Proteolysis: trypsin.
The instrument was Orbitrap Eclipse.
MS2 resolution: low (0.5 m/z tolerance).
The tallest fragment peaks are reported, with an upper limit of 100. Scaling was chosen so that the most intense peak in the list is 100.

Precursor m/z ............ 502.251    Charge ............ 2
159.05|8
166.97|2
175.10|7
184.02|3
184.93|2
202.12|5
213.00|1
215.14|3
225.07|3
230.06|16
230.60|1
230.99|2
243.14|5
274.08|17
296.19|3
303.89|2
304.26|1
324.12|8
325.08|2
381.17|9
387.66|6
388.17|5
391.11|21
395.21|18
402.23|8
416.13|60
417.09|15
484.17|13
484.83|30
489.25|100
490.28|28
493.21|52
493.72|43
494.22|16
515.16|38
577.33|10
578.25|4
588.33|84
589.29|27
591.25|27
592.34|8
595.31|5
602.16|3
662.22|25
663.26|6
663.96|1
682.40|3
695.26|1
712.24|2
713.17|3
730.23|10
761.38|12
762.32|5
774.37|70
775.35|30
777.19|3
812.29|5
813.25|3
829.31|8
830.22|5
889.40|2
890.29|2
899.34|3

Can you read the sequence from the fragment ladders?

The precursor sits at m/z 502.251 with charge 2+, so the neutral mass is 1002.487 Da.

y fragments, read from the C-terminus, starting with one water and one proton (19.018):
y1 175.10: +156.08 = R
y2 274.08: +98.98 = V
y3 402.23: +128.15 = K/Q
y4 489.25: +87.02 = S
y5 588.33: +99.08 = V
y6 774.37: +186.04 = W
y7 889.40: +115.03 = D
Last y ion to whole peptide (MH+): 114.09 = N

b ladder, read from the N-terminal end, beginning with a proton (1.007):
b2 230.06: +229.05 = a gap consistent with D + N, or K/Q + T
b3 416.13: +186.07 = W
b4 515.16: +99.03 = V
b5 602.16: +87.00 = S
b6 730.23: +128.07 = K/Q
b7 829.31: +99.08 = V
Subtract the last b ion from the whole peptide (MH+, less water): 156.17 = R

Peptide match NDWVSQVR; calc. mass 1002.488 Da. The masses do not tell K from Q, so that choice is not read from the ladders.

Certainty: almost certain
Peak assignments:
Imm-W: 159.05
y1: 175.10
a2: 202.12
b2-NH3: 213.00
b2: 230.06
y2: 274.08
y6++: 387.66
a3: 388.17
y3: 402.23
b3: 416.13
b3 iso1: 417.09
y4: 489.25
y4 iso1: 490.28
p-H2O++: 493.21
b4: 515.16
y5: 588.33
y5 iso1: 589.29
b5: 602.16
b6-H2O: 712.24
b6-NH3: 713.17
b6: 730.23
y6: 774.37
y6 iso1: 775.35
b7-NH3: 812.29
b7-NH3 iso1: 813.25
b7: 829.31
b7 iso1: 830.22
y7: 889.40